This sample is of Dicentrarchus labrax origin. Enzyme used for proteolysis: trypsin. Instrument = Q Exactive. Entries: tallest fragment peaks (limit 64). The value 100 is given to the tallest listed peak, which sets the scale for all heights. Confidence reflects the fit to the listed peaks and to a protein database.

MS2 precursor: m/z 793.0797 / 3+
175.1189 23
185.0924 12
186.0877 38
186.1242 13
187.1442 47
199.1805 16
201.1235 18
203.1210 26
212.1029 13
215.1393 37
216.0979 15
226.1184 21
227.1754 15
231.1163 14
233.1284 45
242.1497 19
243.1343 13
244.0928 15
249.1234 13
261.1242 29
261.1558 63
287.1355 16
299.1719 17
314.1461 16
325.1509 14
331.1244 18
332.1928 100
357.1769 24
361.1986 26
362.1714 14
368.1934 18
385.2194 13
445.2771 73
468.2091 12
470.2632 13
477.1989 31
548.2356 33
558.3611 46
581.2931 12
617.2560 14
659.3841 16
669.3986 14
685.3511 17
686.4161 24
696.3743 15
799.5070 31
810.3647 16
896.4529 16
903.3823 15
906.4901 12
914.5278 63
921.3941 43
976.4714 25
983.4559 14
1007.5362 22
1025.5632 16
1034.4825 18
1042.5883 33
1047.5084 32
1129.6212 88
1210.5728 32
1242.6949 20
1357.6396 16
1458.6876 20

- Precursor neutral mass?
  With 1.00728 as the proton mass, (m/z − 1.00728) × 3 = 2376.217 Da.

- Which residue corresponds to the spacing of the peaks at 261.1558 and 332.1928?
  Difference 71.0370, in line with alanine (A) (residue mass 71.0371).

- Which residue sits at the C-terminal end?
  K, lysine.

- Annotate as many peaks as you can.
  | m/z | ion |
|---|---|
| 261.1558 | y2 +NK |
| 332.1928 | y3 +A |
| 445.2771 | y4 +L |
| 558.3611 | y5 +L |
| 686.4161 | y6 +Q |
| 799.5070 | y7 +L |
| 914.5278 | y8 +D |
| 1042.5883 | y9 +Q |
| 1129.6212 | y10 +S |
| 1242.6949 | y11 +L |
| 215.1393 | b2 +LT |
| 669.3986 | y6-NH3 |
| 1025.5632 | y9-NH3 |
| 187.1442 | a2 |
| 186.0877 | internal GQ |
| 199.1805 | internal LL-CO |
| 201.1235 | internal LS |
| 216.0979 | internal SQ |
| 227.1754 | internal LL |
| 233.1284 | internal PY-CO |
| 242.1497 | internal QL |
| 244.0928 | internal QD |
| 261.1242 | internal PY |
| 287.1355 | internal TGQ |
| 299.1719 | internal GQL |
| 331.1244 | internal SQD |
| 357.1769 | internal QDL |
| 362.1714 | internal TPY |
| 470.2632 | internal DLQL |
| 477.1989 | internal PYTD |
| 548.2356 | internal PYTDA |

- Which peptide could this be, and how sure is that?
  LTPYTDASTGQLSQDLQLLANK 0.99
Further peaks fit a co-eluting peptide: AGANVMQTFTFYASDDKLENR, charge 3, m/z 793.37; its peaks: y1 175.1189, b4 314.1461, y5 659.3841, y8 976.4714, y9 1047.5084, y10 1210.5728, y11 1357.6396, y12 1458.6876